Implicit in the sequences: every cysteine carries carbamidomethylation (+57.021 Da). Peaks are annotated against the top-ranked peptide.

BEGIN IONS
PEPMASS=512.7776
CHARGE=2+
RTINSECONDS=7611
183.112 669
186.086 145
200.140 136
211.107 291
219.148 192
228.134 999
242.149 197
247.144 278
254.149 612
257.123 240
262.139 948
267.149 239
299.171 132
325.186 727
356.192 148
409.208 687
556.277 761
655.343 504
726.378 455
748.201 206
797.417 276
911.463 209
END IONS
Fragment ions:
262.139  y2+ +DK
409.208  y3+ +F
556.277  y4+ +F
655.343  y5+ +V
726.378  y6+ +A
797.417  y7+ +A
911.463  y8+ +N
228.134  b2+ +LN
299.171  b3+ +A
211.107  b2-NH3+
200.140  a2+
186.086  int(NA)
219.148  int(VF-CO)
242.149  int(AAV)
247.144  int(VF)
257.123  int(NAA)
356.192  int(NAAV)
Candidate: LNAAVFFDK (99%)
Modifications: none
Elemental formula: C49H73N11O13
Mass error: +1.7 ppm
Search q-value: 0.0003
Precursor neutral mass: 1023.541 Da
Order not fixed by the main ion series: D8-K9

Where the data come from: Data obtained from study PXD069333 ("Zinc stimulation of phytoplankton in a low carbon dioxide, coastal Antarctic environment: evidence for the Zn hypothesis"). The sample: organism: marine phytoplankton community (marine metagenome); material: seawater particulate biomass on GFF filter; setting: coastal Antarctic surface ocean, shipboard incubation; treatment: unamended control. Proteins were cut into peptides with trypsin. Measured on Orbitrap Fusion.